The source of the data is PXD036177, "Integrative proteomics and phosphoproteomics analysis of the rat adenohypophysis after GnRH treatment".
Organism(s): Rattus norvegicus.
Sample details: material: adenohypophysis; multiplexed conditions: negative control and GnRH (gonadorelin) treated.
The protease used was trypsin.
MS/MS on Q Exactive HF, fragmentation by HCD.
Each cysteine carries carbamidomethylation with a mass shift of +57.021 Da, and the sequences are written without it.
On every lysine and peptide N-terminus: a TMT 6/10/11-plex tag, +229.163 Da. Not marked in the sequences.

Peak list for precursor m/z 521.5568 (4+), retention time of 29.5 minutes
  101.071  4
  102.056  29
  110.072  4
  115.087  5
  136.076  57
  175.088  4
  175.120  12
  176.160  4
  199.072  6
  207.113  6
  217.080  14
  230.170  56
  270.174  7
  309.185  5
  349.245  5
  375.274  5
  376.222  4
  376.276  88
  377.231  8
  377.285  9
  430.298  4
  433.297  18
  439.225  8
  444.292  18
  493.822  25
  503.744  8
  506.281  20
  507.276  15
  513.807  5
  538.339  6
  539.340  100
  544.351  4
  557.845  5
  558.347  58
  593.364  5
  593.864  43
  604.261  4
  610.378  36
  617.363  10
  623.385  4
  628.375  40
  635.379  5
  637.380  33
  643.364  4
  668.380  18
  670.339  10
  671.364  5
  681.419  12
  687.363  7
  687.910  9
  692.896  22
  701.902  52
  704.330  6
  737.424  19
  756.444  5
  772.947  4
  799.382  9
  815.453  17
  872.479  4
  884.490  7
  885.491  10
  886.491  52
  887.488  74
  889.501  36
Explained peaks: 376.276 y1 | 539.340 y2 | 270.174 y2++ | 610.378 y3 | 681.419 y4 | 444.292 b4++ | 493.822 b5++ | 558.347 b6++ | 593.864 b7++ | 637.380 b8++ | 701.902 b9++ | 737.424 b10++ | 772.947 b11++ | 628.375 b8-H2O++ | 692.896 b9-H2O++ | 102.056 E immonium | 136.076 Y immonium | 230.170 whole tag
Hits:
#1 KNSVVEASEAAYK (99%)
Modified residues: only the fixed ones
Molecular formula: C84[13C]12H158N19[15N]3O28
Mass error: +2.5 ppm
Share of listed intensity explained: 59%
Backbone bonds with an ion: 9 of 12
Source protein: 14-3-3 protein eta (Ywhah, P68511)
Measured neutral mass: 2082.198 Da
Order not fixed by the main ion series: K1-V4